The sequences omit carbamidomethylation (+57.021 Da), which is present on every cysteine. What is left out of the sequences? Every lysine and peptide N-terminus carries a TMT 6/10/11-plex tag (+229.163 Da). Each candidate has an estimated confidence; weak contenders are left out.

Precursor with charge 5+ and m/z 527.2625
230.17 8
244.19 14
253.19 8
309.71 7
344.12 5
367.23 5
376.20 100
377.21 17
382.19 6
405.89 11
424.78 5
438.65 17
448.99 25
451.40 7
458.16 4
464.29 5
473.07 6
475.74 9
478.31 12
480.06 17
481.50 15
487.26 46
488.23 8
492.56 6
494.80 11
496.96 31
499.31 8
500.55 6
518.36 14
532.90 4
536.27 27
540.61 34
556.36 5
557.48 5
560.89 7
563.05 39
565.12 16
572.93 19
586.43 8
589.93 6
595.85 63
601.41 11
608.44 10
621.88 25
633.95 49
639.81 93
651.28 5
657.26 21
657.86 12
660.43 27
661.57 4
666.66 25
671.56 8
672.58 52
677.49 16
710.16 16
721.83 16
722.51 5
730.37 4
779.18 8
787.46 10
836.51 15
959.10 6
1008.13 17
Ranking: {"KETES[Phospho]EAEDNLDDLEK": "possible", "KET[Phospho]ESEAEDNLDDLEK": "possible"}
Species: Homo sapiens
Peak annotations under the best match: y2++ 253.19; y3++ 309.71; y4++ 367.23; y1 376.20; y1 M+1 377.21; y5++ 424.78; y6++ 481.50; b6-H3PO4++ 572.93; y8++ 595.85; y3-NH3 601.41; b7-H3PO4++ 608.44; b6++ 621.88; b7++ 657.26; y9++ 660.43; b8++ 721.83; b9-H3PO4++ 730.37; b10-H3PO4++ 787.46; b10++ 836.51; b13++ 1008.13

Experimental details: Sample organism: Homo sapiens. Conditions of this sample: material: liver biopsy; clinical group: chronic hepatitis C virus infection; treatment: before and after direct-acting antiviral therapy mixed in TMT plex. Mass spectrometer used: Orbitrap Fusion. Fragments were measured at unit resolution, so match them within 0.5 m/z.